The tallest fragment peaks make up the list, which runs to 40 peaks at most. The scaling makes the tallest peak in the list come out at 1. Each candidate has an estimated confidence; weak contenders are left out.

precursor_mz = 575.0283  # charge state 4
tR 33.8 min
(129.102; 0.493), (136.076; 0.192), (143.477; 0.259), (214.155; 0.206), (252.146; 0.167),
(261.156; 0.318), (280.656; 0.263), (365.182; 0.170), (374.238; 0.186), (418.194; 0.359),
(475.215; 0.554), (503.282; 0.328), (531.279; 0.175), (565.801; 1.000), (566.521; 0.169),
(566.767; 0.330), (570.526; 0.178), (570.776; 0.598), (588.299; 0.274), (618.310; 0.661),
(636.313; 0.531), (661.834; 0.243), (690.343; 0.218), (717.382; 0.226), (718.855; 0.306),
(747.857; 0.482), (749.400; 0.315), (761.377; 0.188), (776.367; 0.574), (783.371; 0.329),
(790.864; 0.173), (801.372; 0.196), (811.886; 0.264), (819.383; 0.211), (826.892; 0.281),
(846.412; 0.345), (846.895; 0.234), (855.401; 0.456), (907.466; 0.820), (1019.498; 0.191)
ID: SKSDIGSADNYQK[Carbamidomethyl]EVDEINK (prob. 50%); SK[Carbamidomethyl]SDIGSADNYQKEVDEINK (prob. 10%)
Neutral mass: 2296.084 Da
Identified fragments, assuming the first: 129.10 y1-H2O; 136.08 immonium Y; 252.15 y4 2+; 261.16 y2; 374.24 y3; 418.19 b4; 503.28 y4; 531.28 b5; 570.53 prec-H2O 4+; 570.78 prec-NH3 4+; 588.30 b6; 618.31 y5; 661.83 y10 2+; 717.38 y6; 718.86 y11 2+; 776.37 y12 2+; 790.86 b14 2+; 811.89 y13 2+; 846.41 y7; 846.90 y14-NH3 2+; 855.40 y14 2+

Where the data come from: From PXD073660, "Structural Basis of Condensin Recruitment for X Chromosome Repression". Taxon: Caenorhabditis elegans. Sample conditions: treatment: BS3 cross-linking; dose: 0.5 mM BS3; extract: in-gel trypsin digest of cross-linked bands. The proteins were cleaved with trypsin. Run on Orbitrap Ascend.